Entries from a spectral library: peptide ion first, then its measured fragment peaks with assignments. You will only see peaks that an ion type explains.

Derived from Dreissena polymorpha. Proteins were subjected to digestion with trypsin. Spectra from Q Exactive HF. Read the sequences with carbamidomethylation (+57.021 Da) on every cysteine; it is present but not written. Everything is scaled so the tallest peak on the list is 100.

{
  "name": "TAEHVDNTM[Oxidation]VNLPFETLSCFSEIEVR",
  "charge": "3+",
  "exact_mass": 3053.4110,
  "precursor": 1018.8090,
  "peaks": {"1126.522": [100, "y9"],"1713.817": [62, "y14"],"1341.621": [51, "b12"],"1039.487": [32, "y8"],"1239.613": [28, "y10"],"1340.657": [28, "y11"],"1228.528": [26, "b11"],"879.455": [25, "y7"],"374.170": [22, "internal PFE"],"274.188": [22, "y2"],"1015.417": [21, "b9"],"217.133": [21, "internal PF-CO"],"245.128": [20, "internal PF"],"732.387": [19, "y6"],"1277.610": [17, "b12-CH4SO"],"403.229": [17, "y3"],"1469.677": [17, "y12"],"671.304": [16, "b12(2+)"],"499.206": [15, "b9-H2O(2+)"],"516.313": [14, "y4"],"475.218": [9, "internal PFET"],"1313.626": [8, "a12"],"868.386": [8, "b8"],"538.257": [7, "b5"],"1616.758": [7, "y13"],"850.375": [7, "b8-H2O"],"1324.581": [7, "b12-NH3"],"767.336": [7, "b7"],"215.139": [6, "internal TL"],"1114.485": [6, "b10"],"1323.616": [6, "b12-H2O"],"848.399": [6, "y14-H2O(2+)"],"857.903": [6, "b15(2+)"],"645.361": [6, "y5"],"318.146": [6, "b6-H2O(2+)"],"439.191": [5, "b4"]}
}
Confidence: confident, 99%

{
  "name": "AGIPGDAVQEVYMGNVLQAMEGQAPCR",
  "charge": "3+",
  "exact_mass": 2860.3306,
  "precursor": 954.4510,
  "peaks": {"432.203": [100, "y3"],"688.321": [95, "y6"],"1019.441": [94, "y9"],"1147.499": [79, "y10"],"948.401": [74, "y8"],"1260.584": [61, "y11"],"817.364": [61, "y7"],"503.239": [51, "y4"],"415.177": [27, "y3-NH3"],"1130.481": [27, "y10-NH3"],"213.161": [25, "internal VL"],"242.150": [23, "b3"],"341.146": [22, "internal PGDA"],"440.212": [21, "internal PGDAV"],"1037.525": [21, "b11"],"568.275": [20, "internal PGDAVQ"],"1200.572": [19, "b12"],"270.107": [18, "internal PGD"],"565.244": [17, "y10-H2O(2+)"],"938.449": [16, "b10"],"631.291": [15, "y5"],"303.110": [14, "internal MGN"],"1129.481": [12, "y10-H2O"],"1530.690": [12, "y14"],"1502.680": [11, "b15"],"271.140": [7, "internal GNV"],"486.211": [6, "y4-NH3"],"313.186": [6, "internal LQA"],"1473.688": [6, "y13"],"1601.767": [6, "b16"],"1331.622": [5, "b13"],"466.178": [5, "internal YMGN"]}
}
Confidence: confident, 98%